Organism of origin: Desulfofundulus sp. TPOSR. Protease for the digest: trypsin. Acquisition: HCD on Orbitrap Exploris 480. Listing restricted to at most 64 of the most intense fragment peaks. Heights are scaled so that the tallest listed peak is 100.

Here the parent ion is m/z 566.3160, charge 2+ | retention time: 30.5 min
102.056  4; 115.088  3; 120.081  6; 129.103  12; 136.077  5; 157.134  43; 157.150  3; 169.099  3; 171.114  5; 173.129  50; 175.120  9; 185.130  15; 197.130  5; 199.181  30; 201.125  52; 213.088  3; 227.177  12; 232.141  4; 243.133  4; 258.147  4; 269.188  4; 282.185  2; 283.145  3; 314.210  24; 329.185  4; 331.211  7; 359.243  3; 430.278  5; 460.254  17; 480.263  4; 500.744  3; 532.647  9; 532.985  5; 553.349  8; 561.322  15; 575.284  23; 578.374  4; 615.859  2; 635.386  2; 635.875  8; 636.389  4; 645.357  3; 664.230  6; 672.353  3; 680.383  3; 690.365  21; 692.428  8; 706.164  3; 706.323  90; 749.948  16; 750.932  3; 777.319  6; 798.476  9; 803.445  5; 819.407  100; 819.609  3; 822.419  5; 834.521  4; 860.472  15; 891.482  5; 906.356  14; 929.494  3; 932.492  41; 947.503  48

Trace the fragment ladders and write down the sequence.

The precursor sits at m/z 566.3160 with charge 2+, so the neutral mass is 1130.617 Da.

From the C-terminus, the y series, with water plus one proton (19.018) as its origin:
y1 175.120: +156.102 = R
y3 359.243: +184.123 = perhaps A + L/I (order unknown)
y4 430.278: +71.035 = A
y5 561.322: +131.044 = M
y6 690.365: +129.043 = E
y7 803.445: +113.080 = L/I
y8 860.472: +57.027 = G
y9 947.503: +87.031 = S
Spacing between the final y ion and MH+: 184.12 = perhaps A + L/I (order unknown)

The b series goes from the N-terminus, and its starting value is a proton (1.007):
b2 185.130: +184.123 = perhaps A + L/I (order unknown)
b4 329.185: +144.055 = perhaps G + S (order unknown)

These singly charged ions give only part of the sequence: (184.123 Da)SGLEMA(184.123 Da)R. Any L could be I.

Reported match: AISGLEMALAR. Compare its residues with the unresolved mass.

Gap 184.123 -> AI (184.121)
Gap 184.123 -> LA (184.121)
Calculated mass 1130.612 Da; observed 1130.617 Da.

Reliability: confident
Fragment assignments:
- 175.120: y1
- 359.243: y3
- 430.278: y4
- 561.322: y5
- 690.365: y6
- 803.445: y7
- 860.472: y8
- 947.503: y9
- 185.130: b2
- 329.185: b4
- 672.353: y6-H2O
- 929.494: y9-H2O
- 157.134: a2
- 258.147: internal-ISG
- 102.056: imm E